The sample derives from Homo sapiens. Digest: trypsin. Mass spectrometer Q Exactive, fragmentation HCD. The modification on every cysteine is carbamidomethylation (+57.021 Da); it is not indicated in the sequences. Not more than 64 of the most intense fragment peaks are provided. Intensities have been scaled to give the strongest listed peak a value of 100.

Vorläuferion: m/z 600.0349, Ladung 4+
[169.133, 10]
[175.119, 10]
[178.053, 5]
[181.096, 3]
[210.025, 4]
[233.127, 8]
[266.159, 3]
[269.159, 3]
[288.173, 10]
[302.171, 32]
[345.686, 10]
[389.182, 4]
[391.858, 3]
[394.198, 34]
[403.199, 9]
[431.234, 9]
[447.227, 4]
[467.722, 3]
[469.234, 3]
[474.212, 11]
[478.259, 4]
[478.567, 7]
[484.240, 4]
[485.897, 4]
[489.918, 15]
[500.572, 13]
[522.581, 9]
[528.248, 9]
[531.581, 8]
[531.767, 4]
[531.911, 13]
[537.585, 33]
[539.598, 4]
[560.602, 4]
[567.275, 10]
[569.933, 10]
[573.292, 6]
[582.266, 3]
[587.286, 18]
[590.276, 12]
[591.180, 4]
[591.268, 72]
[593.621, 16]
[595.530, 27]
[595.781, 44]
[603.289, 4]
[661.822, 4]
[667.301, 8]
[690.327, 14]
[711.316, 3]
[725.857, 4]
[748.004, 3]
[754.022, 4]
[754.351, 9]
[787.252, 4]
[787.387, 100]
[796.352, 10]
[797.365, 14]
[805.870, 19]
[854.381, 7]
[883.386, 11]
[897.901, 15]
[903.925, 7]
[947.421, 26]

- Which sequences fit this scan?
  1. HKLSHSDEKPYQCPVCQQR (0.99)

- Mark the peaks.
  175.119 [y1 +R] | 431.234 [y3 +QQ] | 591.268 [y4 +C] | 690.327 [y5 +V] | 787.387 [y6 +P] | 394.198 [y6 2+] | 947.421 [y7 +C] | 474.212 [y7 2+] | 531.581 [y12 3+] | 854.381 [y13 2+ +D] | 897.901 [y14 2+ +S] | 711.316 [y17 3+ +LSH] | 754.022 [y18 3+ +K] | 266.159 [b2 +HK] | 302.171 [b5 2+ +LSH] | 345.686 [b6 2+ +S] | 403.199 [b7 2+ +D] | 467.722 [b8 2+ +E] | 531.767 [b9 2+ +K] | 661.822 [b11 2+ +PY] | 725.857 [b12 2+ +Q] | 484.240 [b12 3+] | 805.870 [b13 2+ +C] | 537.585 [b13 3+] | 569.933 [b14 3+ +P] | 903.925 [b15 2+ +V] | 797.365 [b13-NH3 2+] | 595.530 [precursor-H2O 4+] | 595.781 [precursor-NH3 4+] | 389.182 [PYQ internal] | 531.911 [y12 3+ M+1] | 754.351 [y18 3+ M+1]

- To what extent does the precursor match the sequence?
  With a calculated m/z of 600.0351, the error comes to -0.4 ppm.

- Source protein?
  Myc-associated zinc finger protein (MAZ, P56270), residues 297 to 315.

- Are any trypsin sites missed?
  No cut occurred after K2, so the count is 1.

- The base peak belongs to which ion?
  Ion: y6. m/z: 787.387. Corresponds to the last 6 residues (PVCQQR), charge 1+.